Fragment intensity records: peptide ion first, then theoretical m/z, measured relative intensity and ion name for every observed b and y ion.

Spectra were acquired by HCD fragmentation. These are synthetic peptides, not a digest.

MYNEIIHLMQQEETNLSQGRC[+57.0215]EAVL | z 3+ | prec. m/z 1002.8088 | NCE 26
BEGIN PEAKS
	132.102=70 "y1"
	231.170=270 "y2"
	295.111=120 "b2"
	409.154=96 "b3"
	538.197=132 "b4"
	637.307=103 "b10^2"
	651.281=92 "b5"
	701.336=169 "b11^2"
	747.382=78 "y6"
	764.365=56 "b6"
	765.858=187 "b12^2"
	803.380=43 "y14^2"
	804.403=295 "y7"
	830.379=151 "b13^2"
	880.903=108 "b14^2"
	901.424=105 "b7"
	932.462=133 "y8"
	937.924=173 "b15^2"
	994.466=694 "b16^2"
	1014.508=157 "b8"
	1019.494=565 "y9"
	1037.982=65 "b17^2"
	1102.012=65 "b18^2"
	1132.578=77 "y10"
	1145.548=240 "b9"
	1208.573=226 "b20^2"
	1246.621=191 "y11"
	1273.607=237 "b10"
	1288.588=68 "b21^2"
	1347.669=86 "y12"
	1353.109=307 "b22^2"
	1356.658=64 "y23^2"
	1388.628=999 "b23^2"
	1401.665=113 "b11"
	1438.162=140 "b24^2"
	1438.189=140 "y24^2"
	1659.750=79 "b13"
END PEAKS

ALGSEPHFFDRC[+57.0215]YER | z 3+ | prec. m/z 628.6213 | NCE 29
BEGIN PEAKS
	175.119=92 "y1"
	185.128=141 "b2"
	242.150=60 "b3"
	329.182=13 "b4"
	392.182=15 "y5^2"
	467.225=7 "y3"
	523.230=18 "y7^2"
	596.764=44 "y8^2"
	627.255=20 "y4"
	665.293=50 "y9^2"
	713.820=547 "y10^2"
	778.341=64 "y11^2"
	783.357=49 "y5"
	821.857=129 "y12^2"
	839.405=8 "b8"
	850.368=999 "y13^2"
	898.384=10 "y6"
	906.910=49 "y14^2"
END PEAKS

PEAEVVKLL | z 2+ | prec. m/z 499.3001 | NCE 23
BEGIN PEAKS
	132.102=70 "y1"
	227.103=542 "b2"
	245.186=362 "y2"
	298.140=163 "b3"
	373.281=203 "y3"
	377.211=49 "b7^2"
	427.182=173 "b4"
	433.753=999 "b8^2"
	450.774=5 "y8^2"
	472.349=140 "y4"
	526.251=253 "b5"
	571.418=115 "y5"
	625.319=430 "b6"
	700.460=114 "y6"
	753.414=280 "b7"
	771.497=523 "y7"
	866.498=62 "b8"
	900.540=157 "y8"
END PEAKS

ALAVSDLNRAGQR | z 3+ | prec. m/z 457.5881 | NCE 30
BEGIN PEAKS
	175.119=29 "y1"
	185.128=141 "b2"
	256.166=53 "b3"
	351.194=3 "y6^2"
	360.199=4 "y3"
	407.736=130 "y7^2"
	431.236=13 "y4"
	465.249=27 "y8^2"
	508.765=255 "y9^2"
	558.299=273 "y10^2"
	593.818=999 "y11^2"
	598.823=4 "b12^2"
	650.360=36 "y12^2"
END PEAKS

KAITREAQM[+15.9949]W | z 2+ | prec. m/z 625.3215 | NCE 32
BEGIN PEAKS
	200.139=203 "b2"
	205.097=346 "y1"
	313.223=151 "b3"
	352.133=451 "y2"
	449.759=392 "b8^2"
	523.277=409 "b9^2"
	699.415=201 "b6"
	770.452=280 "b7"
	836.372=108 "y6"
	898.510=999 "b8"
	937.420=508 "y7"
	1045.546=202 "b9"
	1050.504=794 "y8"
	1121.541=798 "y9"
END PEAKS

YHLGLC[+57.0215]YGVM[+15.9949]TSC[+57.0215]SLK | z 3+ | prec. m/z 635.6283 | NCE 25
BEGIN PEAKS
	147.113=126 "y1"
	260.197=34 "y2"
	301.130=89 "b2"
	347.229=25 "y3"
	372.679=41 "b6^2"
	414.214=47 "b3"
	421.691=294 "y7^2"
	454.210=38 "b7^2"
	471.225=95 "y8^2"
	471.235=95 "b4"
	482.721=236 "b8^2"
	499.736=83 "y9^2"
	507.260=75 "y4"
	532.255=138 "b9^2"
	581.268=118 "y10^2"
	584.319=147 "b5"
	594.292=231 "y5"
	605.773=115 "b10^2"
	661.283=27 "y11^2"
	695.339=556 "y6"
	744.350=318 "b6"
	842.375=999 "y7"
	907.413=128 "b7"
	941.443=153 "y8"
	964.435=575 "b8"
	998.465=258 "y9"
	1063.503=248 "b9"
END PEAKS

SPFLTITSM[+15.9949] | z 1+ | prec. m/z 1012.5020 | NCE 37
BEGIN PEAKS
	166.053=268 "y1"
	185.092=459 "b2"
	253.085=272 "y2"
	332.160=999 "b3"
	354.133=107 "y3"
	445.245=254 "b4"
	467.217=14 "y4"
	546.292=154 "b5"
	659.376=18 "b6"
	760.424=7 "b7"
END PEAKS

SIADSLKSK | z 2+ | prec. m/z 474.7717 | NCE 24
BEGIN PEAKS
	147.113=20 "y1"
	201.123=505 "b2"
	234.145=42 "y2"
	272.160=79 "b3"
	281.682=4 "y5^2"
	339.195=4 "y6^2"
	362.240=26 "y3"
	374.714=219 "y7^2"
	387.187=40 "b4"
	431.256=79 "y8^2"
	562.356=95 "y5"
	587.304=8 "b6"
	677.383=174 "y6"
	715.398=3 "b7"
	748.420=999 "y7"
	802.430=13 "b8"
	861.504=4 "y8"
END PEAKS

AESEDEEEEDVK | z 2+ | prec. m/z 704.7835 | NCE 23
BEGIN PEAKS
	147.113=174 "y1"
	201.087=999 "b2"
	246.181=180 "y2"
	288.119=190 "b3"
	361.208=111 "y3"
	417.162=96 "b4"
	490.251=100 "y4"
	496.706=10 "y8^2"
	532.189=88 "b5"
	561.228=14 "y9^2"
	604.744=548 "y10^2"
	619.293=136 "y5"
	661.231=50 "b6"
	669.265=88 "y11^2"
	748.336=158 "y6"
	790.274=35 "b7"
	877.379=115 "y7"
	919.316=23 "b8"
	992.405=282 "y8"
	1048.359=22 "b9"
	1121.448=116 "y9"
	1163.386=43 "b10"
	1208.480=589 "y10"
	1262.454=31 "b11"
	1337.523=5 "y11"
END PEAKS

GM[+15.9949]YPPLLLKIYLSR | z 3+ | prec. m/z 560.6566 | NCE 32
BEGIN PEAKS
	175.119=28 "y1"
	205.064=304 "b2"
	262.151=10 "y2"
	368.127=40 "b3"
	375.235=21 "y3"
	390.242=16 "y6^2"
	446.784=5 "y7^2"
	503.326=19 "y8^2"
	538.298=87 "y4"
	559.868=24 "y9^2"
	608.395=282 "y10^2"
	651.382=119 "y5"
	656.921=999 "y11^2"
	738.453=193 "y12^2"
	779.477=102 "y6"
	892.561=95 "y7"
	1005.646=57 "y8"
	1118.730=29 "y9"
	1215.782=230 "y10"
END PEAKS

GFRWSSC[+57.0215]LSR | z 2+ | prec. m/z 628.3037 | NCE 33
BEGIN PEAKS
	175.119=785 "y1"
	205.097=320 "b2"
	262.151=173 "y2"
	361.198=440 "b3"
	375.235=78 "y3"
	441.190=46 "b7^2"
	526.259=110 "y8^2"
	535.266=83 "y4"
	541.248=32 "b9^2"
	547.278=41 "b4"
	622.298=342 "y5"
	634.310=195 "b5"
	709.330=733 "y6"
	721.342=107 "b6"
	881.372=312 "b7"
	895.409=999 "y7"
	994.456=216 "b8"
	1081.488=237 "b9"
END PEAKS

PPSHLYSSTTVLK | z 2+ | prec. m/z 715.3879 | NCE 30
BEGIN PEAKS
	147.113=784 "y1"
	195.113=74 "b2"
	260.197=886 "y2"
	282.145=100 "b3"
	359.265=150 "y3"
	419.204=193 "b4"
	460.313=71 "y4"
	485.735=65 "b9^2"
	532.288=254 "b5"
	536.259=189 "b10^2"
	574.819=275 "y10^2"
	585.793=114 "b11^2"
	618.335=200 "y11^2"
	642.335=70 "b12^2"
	648.393=69 "y6"
	666.862=999 "y12^2"
	695.351=174 "b6"
	735.425=211 "y7"
	782.383=80 "b7"
	869.415=54 "b8"
	898.488=512 "y8"
	970.463=142 "b9"
	1011.572=328 "y9"
	1071.510=585 "b10"
	1148.631=140 "y10"
	1170.579=840 "b11"
	1235.663=195 "y11"
	1283.663=416 "b12"
	1332.716=117 "y12"
END PEAKS

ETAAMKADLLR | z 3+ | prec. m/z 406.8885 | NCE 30
BEGIN PEAKS
	175.119=162 "y1"
	201.147=8 "y3^2"
	231.098=21 "b2"
	288.203=140 "y2"
	358.227=409 "y6^2"
	401.287=314 "y3"
	423.747=335 "y7^2"
	459.265=433 "y8^2"
	494.784=362 "y9^2"
	516.314=313 "y4"
	545.308=37 "y10^2"
	587.351=999 "y5"
	715.446=488 "y6"
	846.487=129 "y7"
	917.524=29 "y8"
END PEAKS

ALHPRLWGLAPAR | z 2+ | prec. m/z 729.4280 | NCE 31
BEGIN PEAKS
	175.119=999 "y1"
	322.187=710 "b3"
	343.209=112 "y3"
	466.267=114 "b8^2"
	558.327=137 "b10^2"
	568.838=760 "y10^2"
	575.341=99 "b5"
	584.352=111 "y6"
	637.367=212 "y11^2"
	883.515=179 "y8"
	931.526=106 "b8"
	1044.610=190 "b9"
	1115.647=659 "b10"
	1283.737=373 "b12"
END PEAKS